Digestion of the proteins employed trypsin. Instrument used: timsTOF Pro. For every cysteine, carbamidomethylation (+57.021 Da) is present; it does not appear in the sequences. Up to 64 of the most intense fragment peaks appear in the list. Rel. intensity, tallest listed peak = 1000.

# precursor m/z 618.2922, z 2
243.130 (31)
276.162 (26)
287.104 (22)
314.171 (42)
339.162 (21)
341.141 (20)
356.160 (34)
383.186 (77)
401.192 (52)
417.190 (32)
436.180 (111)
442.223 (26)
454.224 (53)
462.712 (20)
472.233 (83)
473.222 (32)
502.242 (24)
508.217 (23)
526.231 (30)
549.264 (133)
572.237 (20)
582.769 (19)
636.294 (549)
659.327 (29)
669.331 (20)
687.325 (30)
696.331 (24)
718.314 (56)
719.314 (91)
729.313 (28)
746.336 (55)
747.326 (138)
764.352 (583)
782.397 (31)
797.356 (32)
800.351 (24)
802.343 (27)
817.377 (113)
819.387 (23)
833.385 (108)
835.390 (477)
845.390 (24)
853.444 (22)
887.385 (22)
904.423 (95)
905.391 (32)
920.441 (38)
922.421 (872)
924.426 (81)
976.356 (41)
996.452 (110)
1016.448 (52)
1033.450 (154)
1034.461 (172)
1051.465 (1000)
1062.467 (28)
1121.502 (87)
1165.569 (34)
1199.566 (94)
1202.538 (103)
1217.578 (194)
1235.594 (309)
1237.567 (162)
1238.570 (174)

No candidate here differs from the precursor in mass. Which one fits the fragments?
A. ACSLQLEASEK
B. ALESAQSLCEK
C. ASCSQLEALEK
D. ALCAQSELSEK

B; ALESAQSLCEK.

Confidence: 99%
Labelled peaks:
243.13  internal LE
314.17  b_3
383.19  b_4-H2O
401.19  b_4
436.18  y_3
454.22  b_5-H2O
472.23  b_5
526.23  y_9(2+)
549.26  y_4
582.77  y_10(2+)
636.29  y_5
659.33  a_7
687.33  b_7
746.34  y_6-H2O
747.33  y_6-NH3
764.35  y_6
782.40  b_8-H2O
817.38  y_7-H2O
835.39  y_7
904.42  y_8-H2O
905.39  y_8-NH3
922.42  y_8
1033.45  y_9-H2O
1034.46  y_9-H2O+i
1051.47  y_9